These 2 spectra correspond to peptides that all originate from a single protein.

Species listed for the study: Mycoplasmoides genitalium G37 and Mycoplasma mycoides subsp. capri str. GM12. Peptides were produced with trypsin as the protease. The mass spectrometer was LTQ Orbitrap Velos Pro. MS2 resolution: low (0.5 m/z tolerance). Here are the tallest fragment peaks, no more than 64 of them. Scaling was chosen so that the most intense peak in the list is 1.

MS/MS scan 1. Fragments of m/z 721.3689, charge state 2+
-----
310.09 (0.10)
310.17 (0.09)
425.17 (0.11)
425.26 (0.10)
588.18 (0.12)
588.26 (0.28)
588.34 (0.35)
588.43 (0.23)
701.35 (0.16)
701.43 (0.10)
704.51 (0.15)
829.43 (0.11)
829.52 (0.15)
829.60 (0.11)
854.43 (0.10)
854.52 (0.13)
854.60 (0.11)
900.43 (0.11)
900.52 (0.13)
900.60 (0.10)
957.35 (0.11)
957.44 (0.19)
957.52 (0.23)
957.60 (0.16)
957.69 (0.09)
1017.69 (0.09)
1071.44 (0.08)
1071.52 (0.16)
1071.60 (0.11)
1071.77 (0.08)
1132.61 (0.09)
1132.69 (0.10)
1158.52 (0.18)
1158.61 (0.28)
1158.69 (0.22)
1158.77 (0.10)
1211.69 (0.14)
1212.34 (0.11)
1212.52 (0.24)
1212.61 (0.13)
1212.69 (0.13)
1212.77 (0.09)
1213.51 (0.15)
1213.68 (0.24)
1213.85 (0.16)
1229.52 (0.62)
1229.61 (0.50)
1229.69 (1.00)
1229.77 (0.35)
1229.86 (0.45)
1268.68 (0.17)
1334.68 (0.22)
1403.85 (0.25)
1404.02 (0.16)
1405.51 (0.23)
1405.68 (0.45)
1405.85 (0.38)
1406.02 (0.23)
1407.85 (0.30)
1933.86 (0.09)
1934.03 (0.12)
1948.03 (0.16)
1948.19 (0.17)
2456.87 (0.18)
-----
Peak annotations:
| m/z | ion |
|---|---|
| 310.09 | y2 +YK |
| 425.17 | y3 +D |
| 588.34 | y4 +Y |
| 701.35 | y5 +I |
| 829.52 | y6 +Q |
| 900.52 | y7 +A |
| 957.52 | y8 +G |
| 1071.52 | y9 +N |
| 1158.61 | y10 +S |
| 1229.69 | y11 +A |
| 854.52 | b9 |
| 1017.69 | b10 +Y |
| 1132.69 | b11 +D |
| 1211.69 | y11-H2O |
| 1212.52 | y11-NH3 |
Candidate peptides:
  IVASNGAQIYDYK - 0.99

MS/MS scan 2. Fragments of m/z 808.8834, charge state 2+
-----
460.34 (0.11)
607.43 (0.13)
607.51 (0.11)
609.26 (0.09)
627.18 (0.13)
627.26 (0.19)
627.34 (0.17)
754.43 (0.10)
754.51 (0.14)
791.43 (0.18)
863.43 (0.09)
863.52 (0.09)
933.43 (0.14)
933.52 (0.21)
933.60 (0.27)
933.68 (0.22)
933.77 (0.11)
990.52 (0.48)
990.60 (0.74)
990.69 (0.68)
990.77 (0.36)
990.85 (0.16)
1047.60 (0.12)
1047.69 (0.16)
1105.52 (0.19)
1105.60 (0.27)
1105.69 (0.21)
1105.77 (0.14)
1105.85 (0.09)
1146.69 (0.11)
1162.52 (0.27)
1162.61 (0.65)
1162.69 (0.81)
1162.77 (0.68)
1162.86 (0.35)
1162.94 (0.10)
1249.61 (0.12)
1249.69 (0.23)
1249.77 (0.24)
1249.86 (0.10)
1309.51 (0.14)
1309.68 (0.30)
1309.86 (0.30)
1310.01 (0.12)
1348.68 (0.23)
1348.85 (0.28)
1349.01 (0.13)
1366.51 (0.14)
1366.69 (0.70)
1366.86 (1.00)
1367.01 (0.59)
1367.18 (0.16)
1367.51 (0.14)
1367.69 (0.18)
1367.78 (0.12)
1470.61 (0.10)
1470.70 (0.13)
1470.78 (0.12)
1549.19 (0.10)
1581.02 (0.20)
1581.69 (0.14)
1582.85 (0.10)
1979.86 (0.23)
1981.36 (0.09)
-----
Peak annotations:
| m/z | ion |
|---|---|
| 460.34 | y4 |
| 607.43 | y5 +F |
| 933.60 | y8 +PND |
| 990.60 | y9 +G |
| 1105.60 | y10 +D |
| 1162.69 | y11 +G |
| 1309.86 | y12 +F |
| 1366.86 | y13 +G |
| 627.26 | b6 |
| 1470.70 | b14 |
| 1348.85 | y13-H2O |
| 609.26 | b6-H2O |
Candidate peptides:
  SYGFGDGPNDFSLLK - 0.99

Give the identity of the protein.
HAD hydrolase, IIB family protein (TS59_0073, A0AAE2JT41, Mycoplasma mycoides).

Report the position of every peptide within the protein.
IVASNGAQIYDYK (68-80), SYGFGDGPNDFSLLK (222-236).

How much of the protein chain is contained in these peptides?
28 of 280 residues; coverage 10%.